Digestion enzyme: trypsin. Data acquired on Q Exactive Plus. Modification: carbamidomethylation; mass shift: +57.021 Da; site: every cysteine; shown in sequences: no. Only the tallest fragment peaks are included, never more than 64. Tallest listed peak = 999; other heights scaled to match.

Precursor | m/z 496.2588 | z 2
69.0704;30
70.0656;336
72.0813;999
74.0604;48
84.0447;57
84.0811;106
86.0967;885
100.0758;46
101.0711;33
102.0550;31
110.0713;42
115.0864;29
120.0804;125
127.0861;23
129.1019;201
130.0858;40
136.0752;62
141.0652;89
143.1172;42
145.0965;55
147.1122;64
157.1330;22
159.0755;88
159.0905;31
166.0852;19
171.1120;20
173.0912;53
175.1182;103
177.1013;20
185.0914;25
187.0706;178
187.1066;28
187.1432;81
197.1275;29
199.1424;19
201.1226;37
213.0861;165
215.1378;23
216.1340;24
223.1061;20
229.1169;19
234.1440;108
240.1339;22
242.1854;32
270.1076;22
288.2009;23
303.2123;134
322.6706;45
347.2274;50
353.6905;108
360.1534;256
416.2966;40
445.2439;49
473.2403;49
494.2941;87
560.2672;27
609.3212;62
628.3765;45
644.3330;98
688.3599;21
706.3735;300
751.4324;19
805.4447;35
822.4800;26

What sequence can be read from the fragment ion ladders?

Precursor record: m/z 496.2588 | charge 2+ | neutral mass 990.503 Da.

y series, read from the C-terminus, beginning at water plus a proton (19.018):
y1 147.1122: +128.0944 = K
y2 234.1440: +87.0318 = S
y3 347.2274: +113.0834 = L/I
y4 494.2941: +147.0667 = F
y5 609.3212: +115.0271 = D
y6 706.3735: +97.0523 = P
y7 805.4447: +99.0712 = V
The last y ion falls 186.07 short of MH+, which corresponds to a mass that would fit W, or A + D, or E + G

So far the sequence reads [gap 186.07]VPDFLSK, with masses in place of the unread parts. Mass does not tell L from I, so L stands for either.

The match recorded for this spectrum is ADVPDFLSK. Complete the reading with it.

186.07: AD, 186.064 by calculation
Calculated mass 990.502 Da; observed 990.503 Da.

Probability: 99%
Interpreted peaks: 147.11: y1 +K, 234.14: y2 +S, 347.23: y3 +L, 494.29: y4 +F, 609.32: y5 +D, 706.37: y6 +P, 353.69: y6 2+, 805.44: y7 +V, 187.07: b2 +AD, 129.10: y1-H2O, 130.09: y1-NH3, 216.13: y2-H2O, 688.36: y6-H2O, 159.08: a2, 185.09: internal PD-CO, 197.13: internal VP, 201.12: internal LS, 213.09: internal PD, 360.15: internal PDF, 473.24: internal PDFL, 560.27: internal PDFLS, 70.07: imm(P), 72.08: imm(V), 84.08: imm(K-NH3), 86.10: imm(L/I), 120.08: imm(F)